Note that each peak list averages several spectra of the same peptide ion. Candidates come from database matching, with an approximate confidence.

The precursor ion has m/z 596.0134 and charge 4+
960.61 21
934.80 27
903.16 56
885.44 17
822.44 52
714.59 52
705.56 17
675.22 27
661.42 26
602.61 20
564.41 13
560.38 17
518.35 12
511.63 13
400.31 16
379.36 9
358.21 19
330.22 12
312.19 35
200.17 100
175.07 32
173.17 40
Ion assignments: 175.07 y1 | 200.17 b2 | 312.19 y2 | 400.31 b4 | 511.63 y8^2 | 661.42 y17^3 | 675.22 y5 | 822.44 y6 | 885.44 y15^2 | 934.80 y16^2
First choice: AQAELVDYHGSGMSIM[Oxidation]EM[Oxidation]SHR, about even or AQAELVDYHGSGM[Oxidation]SIM[Oxidation]EMSHR, less likely or AQAELVDYHGSGM[Oxidation]SIMEM[Oxidation]SHR, less likely

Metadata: The sample analysed here came from Zea mays. For these spectra the fragmentation method was HCD. Fragments were measured at unit resolution, so match them within 0.5 m/z.